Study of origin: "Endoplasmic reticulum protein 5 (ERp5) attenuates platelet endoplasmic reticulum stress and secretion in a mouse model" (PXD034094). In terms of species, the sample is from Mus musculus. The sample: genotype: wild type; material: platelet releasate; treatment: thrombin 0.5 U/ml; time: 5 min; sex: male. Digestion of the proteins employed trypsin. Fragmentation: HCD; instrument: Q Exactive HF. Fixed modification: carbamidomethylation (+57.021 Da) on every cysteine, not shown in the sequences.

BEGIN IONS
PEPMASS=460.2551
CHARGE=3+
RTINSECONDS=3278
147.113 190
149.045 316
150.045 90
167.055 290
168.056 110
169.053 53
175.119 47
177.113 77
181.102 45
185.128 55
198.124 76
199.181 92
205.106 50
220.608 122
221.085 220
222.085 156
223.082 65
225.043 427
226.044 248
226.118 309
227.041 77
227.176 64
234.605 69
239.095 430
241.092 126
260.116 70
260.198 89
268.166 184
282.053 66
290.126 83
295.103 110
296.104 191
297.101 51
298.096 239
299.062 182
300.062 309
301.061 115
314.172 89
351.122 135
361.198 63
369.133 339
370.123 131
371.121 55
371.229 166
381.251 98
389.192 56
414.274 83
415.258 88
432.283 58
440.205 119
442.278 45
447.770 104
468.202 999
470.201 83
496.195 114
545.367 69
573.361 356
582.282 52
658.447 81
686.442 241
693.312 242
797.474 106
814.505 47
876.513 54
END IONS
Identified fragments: 468.202 is b_4, 573.361 is y_5, 369.133 is b_3, 693.312 is b_6, 686.442 is y_6, 298.096 is b_2, 147.113 is y_1, 268.166 is internal AVP, 371.229 is y_3-H2O, 351.122 is b_3-H2O, 440.205 is a_4, 797.474 is y_7-NH3, 447.770 is y_8-NH3++, 314.172 is internal IAT(+27.99), 260.198 is y_2, 234.605 is b_4++, 814.505 is y_7
Ranking: {"HCAVPQLIAT(+27.99)LK": "30%"}